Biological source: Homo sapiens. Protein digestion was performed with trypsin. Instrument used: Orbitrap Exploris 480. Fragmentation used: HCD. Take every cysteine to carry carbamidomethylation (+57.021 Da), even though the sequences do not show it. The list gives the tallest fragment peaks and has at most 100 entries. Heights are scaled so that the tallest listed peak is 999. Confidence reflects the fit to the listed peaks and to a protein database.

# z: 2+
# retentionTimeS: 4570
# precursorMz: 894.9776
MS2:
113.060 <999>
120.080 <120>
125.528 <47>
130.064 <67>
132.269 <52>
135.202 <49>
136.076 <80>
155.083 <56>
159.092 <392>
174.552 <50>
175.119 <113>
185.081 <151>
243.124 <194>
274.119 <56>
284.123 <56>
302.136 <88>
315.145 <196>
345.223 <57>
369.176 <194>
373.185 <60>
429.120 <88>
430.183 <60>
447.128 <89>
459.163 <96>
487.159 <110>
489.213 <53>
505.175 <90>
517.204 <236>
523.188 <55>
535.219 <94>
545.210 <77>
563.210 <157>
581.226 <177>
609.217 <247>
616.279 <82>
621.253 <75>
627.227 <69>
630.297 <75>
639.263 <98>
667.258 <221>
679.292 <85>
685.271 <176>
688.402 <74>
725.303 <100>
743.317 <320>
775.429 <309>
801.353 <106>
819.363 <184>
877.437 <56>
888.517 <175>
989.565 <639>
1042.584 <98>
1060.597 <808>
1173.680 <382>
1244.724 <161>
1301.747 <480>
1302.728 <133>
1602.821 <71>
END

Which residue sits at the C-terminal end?
R, arginine.

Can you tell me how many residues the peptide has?
Number of residues: 17.

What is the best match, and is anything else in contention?
VSDWGALATISTLEAVR
Posterior probability: 99%

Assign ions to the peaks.
175.12 y1; 345.22 y3; 688.40 y6; 775.43 y7; 888.52 y8; 989.57 y9; 1060.60 y10; 1173.68 y11; 1244.72 y12; 1301.75 y13; 1602.82 y15; 302.14 b3; 616.28 b6; 1042.58 y10-H2O; 284.12 b3-H2O; 315.15 int WGA; 159.09 imm W

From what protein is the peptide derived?
Protein CREG1 (CREG1, O75629), residues 65 to 81.

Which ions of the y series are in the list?
y1, y3, y6, y7, y8, y9, y10, y11, y12, y13 and y15.